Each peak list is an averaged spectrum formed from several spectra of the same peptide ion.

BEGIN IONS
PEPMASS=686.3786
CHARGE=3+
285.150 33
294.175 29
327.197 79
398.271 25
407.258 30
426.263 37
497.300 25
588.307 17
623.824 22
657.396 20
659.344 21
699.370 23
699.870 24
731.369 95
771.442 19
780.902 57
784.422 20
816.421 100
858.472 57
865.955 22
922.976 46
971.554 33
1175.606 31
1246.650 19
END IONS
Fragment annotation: [(285.150, "internal-NVA"), (294.175, "y(2)"), (327.197, "b(3)"), (398.271, "a(4)"), (407.258, "y(3)"), (426.263, "b(4)"), (497.300, "b(5)"), (588.307, "y(10)(2+)"), (623.824, "y(11)(2+)"), (657.396, "y(5)"), (659.344, "y(12)(2+)"), (699.370, "y(14)-64(2+)"), (699.870, "y(14)-64(2+) iso1"), (731.369, "y(14)(2+)"), (771.442, "y(6)"), (780.902, "y(15)(2+)"), (784.422, "y(16)-64(2+)"), (816.421, "y(16)(2+)"), (858.472, "y(7)"), (865.955, "y(17)(2+)"), (922.976, "y(18)(2+)"), (971.554, "y(8)"), (1175.606, "y(10)"), (1246.650, "y(11)")]
Likeliest peptide: LVNVAVSGAAGM[Oxidation]ISNHLLFK (near certain)
Molecular formula: C92H153N25O26S | Calculated monoisotopic mass: 2056.1139 Da | Explained intensity: 100% | Bonds covered: 14 of 19 | From protein: Malate dehydrogenase [NADP], chloroplastic (P15719) | Position in protein: 89-108 | Stretches of unproven order: L1-V2, S7-G8, G11-M12, H16-L17, F19-K20

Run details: Sample origin: Zea mays. The fragmentation method was CID.